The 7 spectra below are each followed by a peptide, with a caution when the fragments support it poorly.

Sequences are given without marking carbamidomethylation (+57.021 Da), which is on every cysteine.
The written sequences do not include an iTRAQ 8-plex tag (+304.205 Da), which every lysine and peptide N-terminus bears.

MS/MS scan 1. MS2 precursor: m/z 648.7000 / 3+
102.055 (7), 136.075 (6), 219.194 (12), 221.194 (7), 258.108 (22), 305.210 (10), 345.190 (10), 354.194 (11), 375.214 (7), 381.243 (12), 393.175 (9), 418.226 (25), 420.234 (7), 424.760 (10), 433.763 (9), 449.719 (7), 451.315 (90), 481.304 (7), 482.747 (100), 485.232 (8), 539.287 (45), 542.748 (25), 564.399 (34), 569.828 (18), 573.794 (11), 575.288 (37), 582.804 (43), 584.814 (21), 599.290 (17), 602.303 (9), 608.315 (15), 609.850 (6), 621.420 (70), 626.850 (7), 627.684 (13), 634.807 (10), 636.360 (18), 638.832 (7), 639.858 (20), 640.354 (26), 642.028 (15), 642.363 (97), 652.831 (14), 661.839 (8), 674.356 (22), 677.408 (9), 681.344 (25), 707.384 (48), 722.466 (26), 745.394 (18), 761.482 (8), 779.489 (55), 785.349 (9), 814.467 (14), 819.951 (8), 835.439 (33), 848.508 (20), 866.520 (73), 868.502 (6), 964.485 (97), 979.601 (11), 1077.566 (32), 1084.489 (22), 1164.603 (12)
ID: DSTVQELSGTGLK at M+1
Chance of being right: 99%
Explained intensity: 54%
Protein's organism: Phaeodactylum tricornutum
Measured neutral mass: 1943.078 Da (M+1 peak)
Fragment ions:
451.315 → y(1) +K
564.399 → y(2) +L
621.420 → y(3) +G
722.466 → y(4) +T
779.489 → y(5) +G
866.520 → y(6) +S
433.763 → y(6)^2+
979.601 → y(7) +L
420.234 → b(1) +D
608.315 → b(3) +ST
707.384 → b(4) +V
835.439 → b(5) +Q
964.485 → b(6) +E
1077.566 → b(7) +L
1164.603 → b(8) +S
761.482 → y(5)-H2O
381.243 → y(5)-H2O^2+
848.508 → y(6)-H2O
424.760 → y(6)-H2O^2+
481.304 → y(7)-H2O^2+
609.850 → y(9)-H2O^2+
642.363 → precursor-H2O^3+
258.108 → internal QE
102.055 → immonium E
305.210 → intact tag

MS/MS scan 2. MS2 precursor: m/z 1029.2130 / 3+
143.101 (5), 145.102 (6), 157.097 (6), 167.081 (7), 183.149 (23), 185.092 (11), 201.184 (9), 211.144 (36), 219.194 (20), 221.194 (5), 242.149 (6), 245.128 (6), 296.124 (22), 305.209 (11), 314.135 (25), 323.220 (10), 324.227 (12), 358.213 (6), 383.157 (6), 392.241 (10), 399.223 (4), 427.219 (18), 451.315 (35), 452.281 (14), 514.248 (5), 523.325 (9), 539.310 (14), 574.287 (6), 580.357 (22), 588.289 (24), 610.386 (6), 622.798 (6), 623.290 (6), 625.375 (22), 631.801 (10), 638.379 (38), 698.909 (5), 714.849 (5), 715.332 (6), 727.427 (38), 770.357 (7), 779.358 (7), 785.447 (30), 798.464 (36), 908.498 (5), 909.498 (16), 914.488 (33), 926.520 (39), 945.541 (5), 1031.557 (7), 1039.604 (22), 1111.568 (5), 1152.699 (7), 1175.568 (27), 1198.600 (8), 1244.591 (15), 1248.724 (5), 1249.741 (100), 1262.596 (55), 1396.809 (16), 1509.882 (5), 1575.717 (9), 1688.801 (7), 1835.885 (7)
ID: SFVFENM(ox)SPSELFPLIQAFEK at M+1
Chance of being right: 99%
Explained intensity: 82%
Protein's organism: Phaeodactylum tricornutum
Measured neutral mass: 3084.617 Da (M+1 peak)
Fragment ions:
451.315 → y(1) +K
580.357 → y(2) +E
727.427 → y(3) +F
798.464 → y(4) +A
926.520 → y(5) +Q
1039.604 → y(6) +I
1152.699 → y(7) +L
1249.741 → y(8) +P
625.375 → y(8)^2+
1396.809 → y(9) +F
698.909 → y(9)^2+
1509.882 → y(10) +L
392.241 → b(1) +S
539.310 → b(2) +F
638.379 → b(3) +V
785.447 → b(4) +F
914.488 → b(5) +E
1175.568 → b(7) +NM(ox)
1262.596 → b(8) +S
1575.717 → b(11) +PSE
1688.801 → b(12) +L
1835.885 → b(13) +F
909.498 → y(5)-NH3
1111.568 → b(7)-CH4SO
1198.600 → b(8)-CH4SO
1244.591 → b(8)-H2O
610.386 → a(3)
157.097 → internal SP-CO
167.081 → internal SP-H2O
183.149 → internal PL-CO
185.092 → internal SP
211.144 → internal PL
242.149 → internal IQ
245.128 → internal FP
296.124 → internal PSE-H2O
314.135 → internal PSE
324.227 → internal PLI
358.213 → internal LFP
427.219 → internal PSEL
523.325 → internal PLIQA
574.287 → internal PSELF
305.209 → intact tag

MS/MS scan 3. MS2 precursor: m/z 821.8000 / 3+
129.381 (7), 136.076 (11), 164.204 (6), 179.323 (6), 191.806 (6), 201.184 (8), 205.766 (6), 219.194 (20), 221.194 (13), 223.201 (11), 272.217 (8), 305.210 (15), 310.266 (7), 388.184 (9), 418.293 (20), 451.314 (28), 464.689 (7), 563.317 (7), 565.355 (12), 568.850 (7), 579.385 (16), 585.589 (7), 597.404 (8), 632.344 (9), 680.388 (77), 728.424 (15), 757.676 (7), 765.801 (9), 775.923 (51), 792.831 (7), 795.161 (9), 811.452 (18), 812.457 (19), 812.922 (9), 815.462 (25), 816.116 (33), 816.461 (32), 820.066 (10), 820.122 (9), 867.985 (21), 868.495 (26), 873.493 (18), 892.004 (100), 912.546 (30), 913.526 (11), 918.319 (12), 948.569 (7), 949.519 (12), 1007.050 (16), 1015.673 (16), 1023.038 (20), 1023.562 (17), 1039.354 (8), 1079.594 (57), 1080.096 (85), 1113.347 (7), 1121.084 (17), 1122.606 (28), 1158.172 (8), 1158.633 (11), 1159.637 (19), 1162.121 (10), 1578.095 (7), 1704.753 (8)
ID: LFDFRPEILDAIYNK at M+1
Chance of being right: 99%
Explained intensity: 39%
Protein's organism: Phaeodactylum tricornutum
Measured neutral mass: 2462.378 Da (M+1 peak)
Fragment ions:
451.314 → y(1) +K
728.424 → y(3) +YN
912.546 → y(5) +AI
892.004 → y(12)^2+
1023.038 → y(14)^2+ +FD
418.293 → b(1) +L
565.355 → b(2) +F
680.388 → b(3) +D
775.923 → b(10)^2+
811.452 → b(11)^2+ +A
867.985 → b(12)^2+ +I
949.519 → b(13)^2+ +Y
815.462 → precursor-H2O^3+
136.076 → immonium Y
305.210 → intact tag

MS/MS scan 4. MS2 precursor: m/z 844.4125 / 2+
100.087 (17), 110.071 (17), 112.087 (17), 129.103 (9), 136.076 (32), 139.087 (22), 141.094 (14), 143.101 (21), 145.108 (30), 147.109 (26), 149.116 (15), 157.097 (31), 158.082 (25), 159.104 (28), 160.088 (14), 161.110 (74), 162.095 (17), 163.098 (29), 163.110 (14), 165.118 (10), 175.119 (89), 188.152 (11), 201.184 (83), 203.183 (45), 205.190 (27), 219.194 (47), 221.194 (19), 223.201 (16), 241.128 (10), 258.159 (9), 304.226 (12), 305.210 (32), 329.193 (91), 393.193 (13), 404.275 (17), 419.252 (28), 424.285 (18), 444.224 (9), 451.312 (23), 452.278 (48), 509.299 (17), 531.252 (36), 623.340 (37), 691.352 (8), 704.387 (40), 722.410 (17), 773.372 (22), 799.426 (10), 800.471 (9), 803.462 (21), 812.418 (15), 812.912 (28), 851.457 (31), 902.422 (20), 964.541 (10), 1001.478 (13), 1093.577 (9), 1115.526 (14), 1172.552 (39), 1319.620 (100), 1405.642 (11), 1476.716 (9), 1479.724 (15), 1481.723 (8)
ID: FGNVQ(deam)LESDAM(ox)R
Chance of being right: 99%
Explained intensity: 38%
Protein's organism: Phaeodactylum tricornutum
Measured neutral mass: 1686.810 Da
Fragment ions:
175.119 → y(1) +R
393.193 → y(3) +AM(ox)
452.278 → b(1) +F
509.299 → b(2) +G
623.340 → b(3) +N
722.410 → b(4) +V
851.457 → b(5) +Q(deam)
964.541 → b(6) +L
1093.577 → b(7) +E
329.193 → y(3)-CH4SO
531.252 → y(5)-CH4SO
773.372 → y(7)-CH4SO
902.422 → y(8)-CH4SO
1001.478 → y(9)-CH4SO
1115.526 → y(10)-CH4SO
1172.552 → y(11)-CH4SO
704.387 → b(4)-H2O
424.285 → a(1)
812.418 → precursor-CH4SO^2+
112.087 → immonium R-NH3
305.210 → intact tag

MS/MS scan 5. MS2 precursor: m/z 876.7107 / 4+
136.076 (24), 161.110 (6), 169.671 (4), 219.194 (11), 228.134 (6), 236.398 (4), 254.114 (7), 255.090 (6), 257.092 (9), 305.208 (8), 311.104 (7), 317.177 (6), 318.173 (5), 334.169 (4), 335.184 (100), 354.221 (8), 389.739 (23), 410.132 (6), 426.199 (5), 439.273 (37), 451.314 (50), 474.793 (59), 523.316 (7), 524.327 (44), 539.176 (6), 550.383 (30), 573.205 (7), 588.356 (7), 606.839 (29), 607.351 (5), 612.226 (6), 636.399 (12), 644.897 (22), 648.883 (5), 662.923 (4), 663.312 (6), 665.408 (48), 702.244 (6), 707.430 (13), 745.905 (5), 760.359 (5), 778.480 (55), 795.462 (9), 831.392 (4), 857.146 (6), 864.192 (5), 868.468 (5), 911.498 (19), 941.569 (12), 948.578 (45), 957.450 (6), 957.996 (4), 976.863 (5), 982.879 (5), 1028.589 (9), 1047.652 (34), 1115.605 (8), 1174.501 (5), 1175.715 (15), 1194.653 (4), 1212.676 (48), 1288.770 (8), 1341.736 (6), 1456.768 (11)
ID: FAIAAVAVQISDVYM(ox)FDEPSSYLDVK at M+1
Chance of being right: 99%
Explained intensity: 50%
Protein's organism: Phaeodactylum tricornutum
Measured neutral mass: 3502.814 Da (M+1 peak)
Fragment ions:
451.314 → y(1) +K
550.383 → y(2) +V
665.408 → y(3) +D
941.569 → y(5) +YL
1028.589 → y(6) +S
1115.605 → y(7) +S
1212.676 → y(8) +P
606.839 → y(8)^2+
1341.736 → y(9) +E
1456.768 → y(10) +D
957.450 → y(13)^2+ +YM(ox)F
523.316 → b(2) +FA
636.399 → b(3) +I
707.430 → b(4) +A
778.480 → b(5) +A
948.578 → b(7) +VA
1047.652 → b(8) +V
1175.715 → b(9) +Q
1288.770 → b(10) +I
1194.653 → y(8)-H2O
228.134 → internal VQ
311.104 → internal YM(ox)
539.176 → internal M(ox)FDE
136.076 → immonium Y

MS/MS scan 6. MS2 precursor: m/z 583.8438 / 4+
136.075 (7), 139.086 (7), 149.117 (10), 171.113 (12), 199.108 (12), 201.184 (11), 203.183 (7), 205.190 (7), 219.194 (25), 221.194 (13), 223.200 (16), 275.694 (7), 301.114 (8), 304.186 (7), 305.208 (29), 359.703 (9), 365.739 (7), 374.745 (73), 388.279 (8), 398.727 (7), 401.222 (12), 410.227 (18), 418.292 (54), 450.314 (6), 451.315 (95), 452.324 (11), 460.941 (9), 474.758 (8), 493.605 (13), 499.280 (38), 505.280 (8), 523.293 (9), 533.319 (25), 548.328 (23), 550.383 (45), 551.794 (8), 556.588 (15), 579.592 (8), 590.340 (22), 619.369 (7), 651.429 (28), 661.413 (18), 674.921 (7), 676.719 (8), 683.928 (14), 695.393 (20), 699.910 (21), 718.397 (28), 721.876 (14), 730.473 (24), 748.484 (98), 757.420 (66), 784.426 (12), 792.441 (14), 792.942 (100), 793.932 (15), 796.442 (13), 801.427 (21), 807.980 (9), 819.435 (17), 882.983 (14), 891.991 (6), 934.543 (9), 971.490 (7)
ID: LN(deam)GQTFKDAPTVK
Chance of being right: 99%
Explained intensity: 72%
Protein's organism: Phaeodactylum tricornutum
Measured neutral mass: 2331.346 Da
Fragment ions:
451.315 → y(1) +K
550.383 → y(2) +V
275.694 → y(2)^2+
651.429 → y(3) +T
748.484 → y(4) +P
374.745 → y(4)^2+
934.543 → y(6) +DA
683.928 → y(7)^2+ +K
807.980 → y(9)^2+ +TF
418.292 → b(1) +L
533.319 → b(2) +N(deam)
590.340 → b(3) +G
718.397 → b(4) +Q
819.435 → b(5) +T
699.910 → b(7)^2+ +FK
757.420 → b(8)^2+ +D
792.942 → b(9)^2+ +A
891.991 → b(11)^2+ +PT
730.473 → y(4)-H2O
365.739 → y(4)-H2O^2+
674.921 → y(7)-H2O^2+
801.427 → b(5)-H2O
784.426 → b(9)-NH3^2+
882.983 → b(11)-H2O^2+
579.592 → precursor-NH3^4+
171.113 → internal PT-CO
199.108 → internal PT
301.114 → internal N(deam)GQ
548.328 → internal KD
619.369 → internal KDA
695.393 → internal FKD
796.442 → internal TFKD
305.208 → intact tag

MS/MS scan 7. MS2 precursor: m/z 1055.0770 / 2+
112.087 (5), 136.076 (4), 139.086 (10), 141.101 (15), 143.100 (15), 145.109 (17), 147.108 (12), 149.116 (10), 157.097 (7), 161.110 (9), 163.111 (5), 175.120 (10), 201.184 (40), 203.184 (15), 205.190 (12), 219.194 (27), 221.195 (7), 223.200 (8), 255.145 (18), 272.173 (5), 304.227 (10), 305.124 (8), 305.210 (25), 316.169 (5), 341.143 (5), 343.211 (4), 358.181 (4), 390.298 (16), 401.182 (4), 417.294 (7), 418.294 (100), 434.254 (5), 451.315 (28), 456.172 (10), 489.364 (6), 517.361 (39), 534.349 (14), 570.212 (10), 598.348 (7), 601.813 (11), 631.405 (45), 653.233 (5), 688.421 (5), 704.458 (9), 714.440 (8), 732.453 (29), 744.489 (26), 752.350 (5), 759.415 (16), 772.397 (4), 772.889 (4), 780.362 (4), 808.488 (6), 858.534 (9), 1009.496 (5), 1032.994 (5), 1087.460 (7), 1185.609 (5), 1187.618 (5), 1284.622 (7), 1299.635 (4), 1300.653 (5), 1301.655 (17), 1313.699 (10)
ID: LVNTPNQ(deam)DNPLM(ox)K
Chance of being right: 75%
Other candidates: LVNTPN(deam)QDNPLM(ox)K, probability 20%
Protein's organism: Phaeodactylum tricornutum
Measured neutral mass: 2108.139 Da
Fragment ions for the first candidate:
451.315 → y(1) +K
598.348 → y(2) +M(ox)
808.488 → y(4) +PL
418.294 → b(1) +L
517.361 → b(2) +V
631.405 → b(3) +N
732.453 → b(4) +T
1187.618 → b(8)
1301.655 → b(9) +N
534.349 → y(2)-CH4SO
744.489 → y(4)-CH4SO
858.534 → y(5)-CH4SO
1313.699 → y(9)-CH4SO
714.440 → b(4)-H2O
1284.622 → b(9)-NH3
390.298 → a(1)
489.364 → a(2)
704.458 → a(4)
341.143 → internal PNQ(deam)
456.172 → internal PNQ(deam)D
570.212 → internal PNQ(deam)DN
305.210 → intact tag

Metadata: The sample analysed here came from Phaeodactylum tricornutum. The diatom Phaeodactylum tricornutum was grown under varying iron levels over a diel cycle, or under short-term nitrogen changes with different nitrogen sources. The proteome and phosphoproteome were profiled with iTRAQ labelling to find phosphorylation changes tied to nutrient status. Protease: trypsin. Instrument: LTQ Orbitrap Velos.